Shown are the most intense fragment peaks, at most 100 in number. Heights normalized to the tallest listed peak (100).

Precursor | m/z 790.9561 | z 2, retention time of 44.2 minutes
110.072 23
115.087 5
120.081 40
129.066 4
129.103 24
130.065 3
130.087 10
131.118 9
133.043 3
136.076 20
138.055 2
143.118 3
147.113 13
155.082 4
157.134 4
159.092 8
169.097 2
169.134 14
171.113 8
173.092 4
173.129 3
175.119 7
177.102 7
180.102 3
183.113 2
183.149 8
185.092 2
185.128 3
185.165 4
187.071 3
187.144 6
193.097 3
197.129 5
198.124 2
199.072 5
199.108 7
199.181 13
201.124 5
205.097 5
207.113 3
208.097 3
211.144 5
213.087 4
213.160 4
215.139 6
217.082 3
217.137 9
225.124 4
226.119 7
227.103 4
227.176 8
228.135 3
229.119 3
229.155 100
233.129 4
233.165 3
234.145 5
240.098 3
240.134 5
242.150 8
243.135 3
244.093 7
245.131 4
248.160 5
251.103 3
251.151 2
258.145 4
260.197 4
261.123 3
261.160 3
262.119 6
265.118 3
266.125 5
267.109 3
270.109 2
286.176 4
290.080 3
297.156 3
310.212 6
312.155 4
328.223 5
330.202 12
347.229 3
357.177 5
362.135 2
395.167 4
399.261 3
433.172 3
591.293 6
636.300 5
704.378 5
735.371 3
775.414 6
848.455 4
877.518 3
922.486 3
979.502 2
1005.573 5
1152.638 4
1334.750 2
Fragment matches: 229.155 is y2+, 120.081 is imm. F, 110.072 is imm. H, 199.181 is a2+, 330.202 is y3+, 227.176 is b2+, 310.212 is b3-H2O+, 328.223 is b3+, 211.144 is y2-H2O+, 1005.573 is b9+, 395.167 is int. EHQ, 1152.638 is b10+, 286.176 is int. TLA, 399.261 is int. LTLA, 877.518 is b8+, 1334.750 is b12-H2O+
Sequence: ILTLAVEHQFVTPL
Match probability: 99%
PTMs: none; Molecular formula: C75H121N17O20; Calculated mass: 1579.8974 Da; Explained intensity: 36%; Backbone bonds with an ion: 7 of 13; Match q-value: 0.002; Observed mass: 1579.898 Da; Stretches of unproven order: L4-H8, P13-L14

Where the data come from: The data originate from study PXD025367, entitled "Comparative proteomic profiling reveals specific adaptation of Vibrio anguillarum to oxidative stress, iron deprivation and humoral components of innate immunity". Experimental condition: organism: Vibrio anguillarum. The protein sample was treated with trypsin for digestion. Mass spectrometer Q Exactive, fragmentation HCD.